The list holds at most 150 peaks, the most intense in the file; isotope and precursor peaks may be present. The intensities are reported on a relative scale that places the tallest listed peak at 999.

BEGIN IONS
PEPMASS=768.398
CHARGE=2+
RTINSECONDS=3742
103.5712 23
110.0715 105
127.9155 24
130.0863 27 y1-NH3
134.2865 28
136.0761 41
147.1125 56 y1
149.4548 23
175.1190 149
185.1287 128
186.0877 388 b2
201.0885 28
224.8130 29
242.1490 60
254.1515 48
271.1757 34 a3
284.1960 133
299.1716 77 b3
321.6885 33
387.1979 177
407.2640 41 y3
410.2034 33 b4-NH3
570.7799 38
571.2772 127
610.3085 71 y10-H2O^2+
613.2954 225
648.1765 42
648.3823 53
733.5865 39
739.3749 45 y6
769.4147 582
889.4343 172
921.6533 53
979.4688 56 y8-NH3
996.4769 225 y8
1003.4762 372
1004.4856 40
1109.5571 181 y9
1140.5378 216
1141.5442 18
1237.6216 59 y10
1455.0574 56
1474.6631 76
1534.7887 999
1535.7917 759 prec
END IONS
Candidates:
  ANIQLQEC(cam)TAFIK [0.99]
Monoisotopic mass: 1534.7814 Da
Intensity explained: 33%
Organism: Drosophila melanogaster

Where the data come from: Material from Drosophila melanogaster was analysed. Proteomic analysis of sperm isolated from seminal vesicles of Drosophila melanogaster males to expand the sperm proteome. Sperm came from 7-day-old virgin and mated males, about 300 males pooled per replicate, with two biological replicates per condition planned. The sample: strain: w1118; material: sperm from seminal vesicles; time: 7 days old; medium: cornmeal medium. The digesting enzyme was trypsin. Instrument of acquisition: Q Exactive.